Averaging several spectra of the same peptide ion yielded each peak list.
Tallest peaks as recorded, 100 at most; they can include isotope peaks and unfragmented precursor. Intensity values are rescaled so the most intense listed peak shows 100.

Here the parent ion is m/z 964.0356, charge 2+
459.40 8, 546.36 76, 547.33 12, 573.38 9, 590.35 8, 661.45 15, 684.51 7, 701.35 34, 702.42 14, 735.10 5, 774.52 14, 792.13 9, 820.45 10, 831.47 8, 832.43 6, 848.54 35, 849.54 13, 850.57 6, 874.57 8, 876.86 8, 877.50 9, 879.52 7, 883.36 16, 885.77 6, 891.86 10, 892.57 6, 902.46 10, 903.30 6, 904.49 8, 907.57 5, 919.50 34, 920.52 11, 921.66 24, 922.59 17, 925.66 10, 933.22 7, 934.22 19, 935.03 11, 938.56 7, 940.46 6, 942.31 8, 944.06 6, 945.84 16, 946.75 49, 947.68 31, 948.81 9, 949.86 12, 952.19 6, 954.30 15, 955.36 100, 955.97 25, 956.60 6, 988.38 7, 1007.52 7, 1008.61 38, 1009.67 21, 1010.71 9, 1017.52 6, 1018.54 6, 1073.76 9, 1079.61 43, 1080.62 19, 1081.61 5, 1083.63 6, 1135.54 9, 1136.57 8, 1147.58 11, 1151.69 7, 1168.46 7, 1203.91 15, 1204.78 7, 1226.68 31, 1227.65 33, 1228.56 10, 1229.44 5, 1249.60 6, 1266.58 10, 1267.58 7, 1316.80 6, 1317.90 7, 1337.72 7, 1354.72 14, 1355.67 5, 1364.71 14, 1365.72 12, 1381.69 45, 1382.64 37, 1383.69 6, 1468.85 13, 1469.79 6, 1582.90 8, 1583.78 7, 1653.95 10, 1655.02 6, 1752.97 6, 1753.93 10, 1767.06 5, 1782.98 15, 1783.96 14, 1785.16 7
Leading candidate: (+144.10)-SLNNQFASFIDK(+144.10)VR
Posterior probability: 0.99
Mods: an iTRAQ 4-plex tag on the N-terminus and an iTRAQ 4-plex tag on K12
Molecular formula: C81[13C]6H139N23[15N]2O24
Monoisotopic mass: 1926.0567 Da
Bonds covered: 12 of 13
Interpreted peaks: 546.36 y3; 661.45 y4; 774.52 y5; 921.66 y6; 1008.61 y7; 1079.61 y8; 1226.68 y9; 1354.72 y10; 1468.85 y11; 735.10 y11++; 1582.90 y12; 792.13 y12++; 459.40 b3; 573.38 b4; 701.35 b5; 919.50 b7; 1266.58 b10; 1381.69 b11; 1653.95 b12; 1752.97 b13; 904.49 y6-NH3; 1337.72 y10-NH3; 831.47 b6-NH3; 902.46 b7-NH3; 1135.54 b9-H2O; 1249.60 b10-NH3; 1364.71 b11-NH3; 820.45 a6; 848.54 b6 or y13++; 955.36 parent-H2O++; 547.33 y3 iso1; 702.42 b5 iso1; 903.30 b7-NH3 iso1; 920.52 b7 iso1; 922.59 y6 iso1; 1009.67 y7 iso1; 1080.62 y8 iso1; 1267.58 b10 iso1; 1355.67 y10 iso1; 1365.72 b11-NH3 iso1; 1382.64 b11 iso1; 1469.79 y11 iso1; 1583.78 y12 iso1; 1655.02 b12 iso1

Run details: The sample comes from Arabidopsis thaliana. Method used for fragmentation: CID. Expect fragment mass errors of up to 0.5 m/z.